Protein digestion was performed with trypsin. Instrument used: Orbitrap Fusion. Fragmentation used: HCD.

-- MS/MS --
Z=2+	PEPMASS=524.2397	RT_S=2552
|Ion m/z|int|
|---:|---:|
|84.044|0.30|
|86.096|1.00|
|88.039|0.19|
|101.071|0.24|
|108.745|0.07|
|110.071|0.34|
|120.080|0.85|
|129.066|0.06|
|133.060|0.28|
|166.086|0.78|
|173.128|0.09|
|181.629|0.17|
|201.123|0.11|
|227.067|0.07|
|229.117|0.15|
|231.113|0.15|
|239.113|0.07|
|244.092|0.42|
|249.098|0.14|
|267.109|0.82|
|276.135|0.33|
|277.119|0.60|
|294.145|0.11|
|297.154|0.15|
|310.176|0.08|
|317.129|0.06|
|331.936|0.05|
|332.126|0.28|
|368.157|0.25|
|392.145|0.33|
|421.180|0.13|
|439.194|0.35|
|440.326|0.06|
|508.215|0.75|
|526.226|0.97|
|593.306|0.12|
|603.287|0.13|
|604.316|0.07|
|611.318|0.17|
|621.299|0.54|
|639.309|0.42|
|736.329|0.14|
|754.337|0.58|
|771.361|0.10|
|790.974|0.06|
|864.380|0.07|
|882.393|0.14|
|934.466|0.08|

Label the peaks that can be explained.
166.086  y(1)
294.145  y(2)
267.109  b(2)
368.157  b(3)
439.194  b(4)
526.226  b(5)
639.309  b(6)
754.337  b(7)
882.393  b(8)
276.135  y(2)-H2O
277.119  y(2)-NH3
392.145  y(3)-NH3
249.098  b(2)-H2O
421.180  b(4)-H2O
508.215  b(5)-H2O
621.299  b(6)-H2O
736.329  b(7)-H2O
864.380  b(8)-H2O
239.113  a(2)
611.318  a(6)
173.128  int SI-CO
201.123  int SI
229.117  int ID
244.092  int DQ
84.044  imm(E-H2O)
86.096  imm(L/I)
88.039  imm(D)
101.071  imm(Q)
110.071  imm(H)
120.080  imm(F)

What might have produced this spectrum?
  HETASIDQF | 99%

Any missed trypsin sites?
The peptide contains none.

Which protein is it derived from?
Glutamine synthetase, chloroplastic/mitochondrial (GLN2, Q43127), residues 354 to 362; the same sequence is also encoded elsewhere (other genes: 2).

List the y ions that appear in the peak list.
y1 and y2.